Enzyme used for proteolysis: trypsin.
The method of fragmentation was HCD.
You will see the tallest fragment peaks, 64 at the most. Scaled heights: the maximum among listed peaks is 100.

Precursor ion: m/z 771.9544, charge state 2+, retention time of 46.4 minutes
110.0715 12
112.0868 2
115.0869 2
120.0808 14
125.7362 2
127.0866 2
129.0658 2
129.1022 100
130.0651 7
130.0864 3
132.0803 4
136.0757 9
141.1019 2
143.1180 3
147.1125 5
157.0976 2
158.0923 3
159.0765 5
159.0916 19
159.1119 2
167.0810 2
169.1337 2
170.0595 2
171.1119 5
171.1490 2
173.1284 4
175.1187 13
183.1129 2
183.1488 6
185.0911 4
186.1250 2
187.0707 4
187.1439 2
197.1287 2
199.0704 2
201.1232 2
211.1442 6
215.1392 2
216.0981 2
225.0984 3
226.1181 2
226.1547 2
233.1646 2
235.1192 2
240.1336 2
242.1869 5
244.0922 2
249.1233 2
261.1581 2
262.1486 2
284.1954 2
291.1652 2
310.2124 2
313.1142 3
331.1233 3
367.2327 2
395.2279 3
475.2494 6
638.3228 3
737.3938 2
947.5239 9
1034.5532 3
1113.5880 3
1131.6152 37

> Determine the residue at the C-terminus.
The residue is arginine (R).

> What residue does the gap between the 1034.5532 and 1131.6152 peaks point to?
Gap of 97.0620 observed, consistent with residue mass 97.0528 for proline (P).

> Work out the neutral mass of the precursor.
By the relation M = (m/z − 1.00728) × 2, M is 1541.894 Da.

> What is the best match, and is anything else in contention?
  LGIKPSPIVAAFSSR	high

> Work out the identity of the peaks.
| m/z | ion |
|---|---|
| 112.09 | imm(R-NH3) |
| 120.08 | imm(F) |
| 143.12 | a2+ |
| 158.09 | y1-NH3+ |
| 171.11 | b2+ |
| 175.12 | y1+ |
| 262.15 | y2+ |
| 284.20 | b3+ |
| 310.21 | int PIV |
| 395.23 | int PSPI |
| 638.32 | y6+ |
| 737.39 | y7+ |
| 947.52 | y9+ |
| 1034.55 | y10+ |
| 1113.59 | y11-H2O+ |
| 1131.62 | y11+ |